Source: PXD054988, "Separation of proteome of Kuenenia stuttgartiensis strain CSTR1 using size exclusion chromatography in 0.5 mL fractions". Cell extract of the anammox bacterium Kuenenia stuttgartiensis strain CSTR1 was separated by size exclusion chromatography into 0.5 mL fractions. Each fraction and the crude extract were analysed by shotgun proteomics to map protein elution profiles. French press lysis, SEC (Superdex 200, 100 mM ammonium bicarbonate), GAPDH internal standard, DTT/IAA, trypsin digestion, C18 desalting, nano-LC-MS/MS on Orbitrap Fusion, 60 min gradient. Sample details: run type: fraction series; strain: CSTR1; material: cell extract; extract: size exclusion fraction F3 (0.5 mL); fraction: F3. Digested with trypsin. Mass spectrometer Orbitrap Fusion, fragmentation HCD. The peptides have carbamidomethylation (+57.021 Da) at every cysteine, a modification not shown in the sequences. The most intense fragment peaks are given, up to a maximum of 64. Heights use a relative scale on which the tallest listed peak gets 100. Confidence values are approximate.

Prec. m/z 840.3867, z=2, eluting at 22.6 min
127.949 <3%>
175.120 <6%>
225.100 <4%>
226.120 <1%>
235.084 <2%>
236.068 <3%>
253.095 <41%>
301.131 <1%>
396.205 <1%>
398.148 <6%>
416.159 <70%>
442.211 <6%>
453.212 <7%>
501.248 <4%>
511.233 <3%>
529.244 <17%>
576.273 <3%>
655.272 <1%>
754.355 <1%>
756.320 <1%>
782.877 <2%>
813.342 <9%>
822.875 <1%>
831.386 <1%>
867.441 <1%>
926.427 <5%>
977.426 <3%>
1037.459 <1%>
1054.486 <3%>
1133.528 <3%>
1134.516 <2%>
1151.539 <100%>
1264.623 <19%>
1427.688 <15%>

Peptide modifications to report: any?
No, none to report.

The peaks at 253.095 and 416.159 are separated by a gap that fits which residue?
The observed gap, 163.064, agrees with the residue mass of tyrosine (Y), 163.063.

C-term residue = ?
Arginine, i.e. R.

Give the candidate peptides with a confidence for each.
DHYLPQLGTSDYDR (99%)

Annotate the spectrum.
| m/z | ion |
|---|---|
| 175.120 | y1 |
| 453.212 | y3 |
| 655.272 | y5 |
| 756.320 | y6 |
| 813.342 | y7 |
| 926.427 | y8 |
| 1054.486 | y9 |
| 1151.539 | y10 |
| 576.273 | y10²⁺ |
| 1264.623 | y11 |
| 1427.688 | y12 |
| 782.877 | y13²⁺ |
| 253.095 | b2 |
| 416.159 | b3 |
| 529.244 | b4 |
| 754.355 | b6 |
| 867.441 | b7 |
| 1037.459 | y9-NH3 |
| 1133.528 | y10-H2O |
| 1134.516 | y10-NH3 |
| 235.084 | b2-H2O |
| 398.148 | b3-H2O |
| 511.233 | b4-H2O |
| 225.100 | a2 |
| 501.248 | a4 |
| 831.386 | prec-H2O²⁺ |
| 226.120 | int(PQ) |
| 301.131 | int(HY) |

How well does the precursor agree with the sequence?
A theoretical m/z of 840.3866 puts the error at +0.1 ppm.

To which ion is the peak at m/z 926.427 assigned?
The ion at m/z 926.427 is y8, corresponding to the last 8 residues (LGTSDYDR), charge 1+.

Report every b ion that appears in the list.
b2, b3, b4, b6 and b7.

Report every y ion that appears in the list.
y1, y3, y5, y6, y7, y8, y9, y10, y11, y12 and y13.